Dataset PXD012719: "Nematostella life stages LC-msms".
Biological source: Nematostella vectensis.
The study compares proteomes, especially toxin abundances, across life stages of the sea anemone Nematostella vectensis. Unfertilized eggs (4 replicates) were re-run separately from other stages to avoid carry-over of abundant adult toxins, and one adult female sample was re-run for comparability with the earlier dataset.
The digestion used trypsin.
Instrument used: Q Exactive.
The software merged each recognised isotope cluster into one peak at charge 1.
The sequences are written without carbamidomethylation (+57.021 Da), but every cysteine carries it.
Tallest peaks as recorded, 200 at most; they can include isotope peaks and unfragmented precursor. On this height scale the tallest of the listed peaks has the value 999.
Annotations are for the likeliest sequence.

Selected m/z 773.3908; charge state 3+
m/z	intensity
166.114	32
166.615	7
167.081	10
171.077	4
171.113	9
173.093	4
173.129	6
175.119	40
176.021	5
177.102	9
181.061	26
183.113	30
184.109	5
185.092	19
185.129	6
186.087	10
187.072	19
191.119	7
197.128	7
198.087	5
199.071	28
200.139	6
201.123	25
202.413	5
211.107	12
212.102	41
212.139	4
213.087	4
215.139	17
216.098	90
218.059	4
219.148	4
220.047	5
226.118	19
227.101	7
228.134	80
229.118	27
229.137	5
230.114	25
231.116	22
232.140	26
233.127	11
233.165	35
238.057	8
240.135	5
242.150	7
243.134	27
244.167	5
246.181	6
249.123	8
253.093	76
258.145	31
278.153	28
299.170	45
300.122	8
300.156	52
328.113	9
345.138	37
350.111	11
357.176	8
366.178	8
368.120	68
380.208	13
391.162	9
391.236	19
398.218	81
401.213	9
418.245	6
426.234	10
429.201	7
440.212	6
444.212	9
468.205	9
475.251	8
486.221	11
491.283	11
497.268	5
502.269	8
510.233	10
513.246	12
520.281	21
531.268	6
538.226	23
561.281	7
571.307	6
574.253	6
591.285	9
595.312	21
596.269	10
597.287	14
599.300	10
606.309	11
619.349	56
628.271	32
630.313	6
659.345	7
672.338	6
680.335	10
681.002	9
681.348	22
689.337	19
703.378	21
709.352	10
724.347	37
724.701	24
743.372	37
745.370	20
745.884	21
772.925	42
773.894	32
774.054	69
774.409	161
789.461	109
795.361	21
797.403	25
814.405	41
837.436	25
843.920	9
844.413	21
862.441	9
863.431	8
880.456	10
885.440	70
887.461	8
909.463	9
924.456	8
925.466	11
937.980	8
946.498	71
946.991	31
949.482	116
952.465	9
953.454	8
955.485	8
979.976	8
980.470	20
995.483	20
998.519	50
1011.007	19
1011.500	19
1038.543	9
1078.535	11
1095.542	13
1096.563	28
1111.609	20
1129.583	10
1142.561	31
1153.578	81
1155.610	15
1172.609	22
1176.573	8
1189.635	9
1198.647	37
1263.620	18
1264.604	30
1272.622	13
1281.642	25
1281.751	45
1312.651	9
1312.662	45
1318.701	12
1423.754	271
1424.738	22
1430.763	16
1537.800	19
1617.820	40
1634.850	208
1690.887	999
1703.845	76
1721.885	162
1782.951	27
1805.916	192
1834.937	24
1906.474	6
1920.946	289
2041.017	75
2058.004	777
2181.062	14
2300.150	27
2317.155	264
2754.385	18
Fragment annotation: 175.119 (y1 +R); 166.114 (y2 2+ +R); 1189.635 (y9); 659.345 (y10 2+ +Q); 1430.763 (y11 +I); 1690.887 (y13 +PY); 1805.916 (y14 +D); 1920.946 (y15 +D); 2058.004 (y16 +H); 398.218 (b3 +FLH); 513.246 (b4 +D); 628.271 (b5 +D); 1172.609 (y9-NH3); 837.436 (y13-NH3 2+); 952.465 (y15-NH3 2+); 380.208 (b3-H2O); 233.165 (a2); 185.092 (DP-CO internal); 200.139 (VQ-CO internal); 213.087 (DP internal); 215.139 (EI-CO internal); 226.118 (QP internal); 228.134 (VQ internal); 242.150 (IQ internal); 243.134 (EI internal); 253.093 (HD internal); 328.113 (DDP internal); 357.176 (VQE internal); 366.178 (LHD internal); 368.120 (HDD internal); 502.269 (PYIQ internal); 166.615 (y2 2+ M+1); 229.137 (VQ internal M+1)
Sequences that fit:
1. FLHDDPYIQPYVQEIERR, probability 90%
PTMs: none | Monoisotopic mass: 2317.1491 Da | Matched intensity: 42% | Bonds covered: 9 of 17 | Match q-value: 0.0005 | Protein's organism: Nematostella vectensis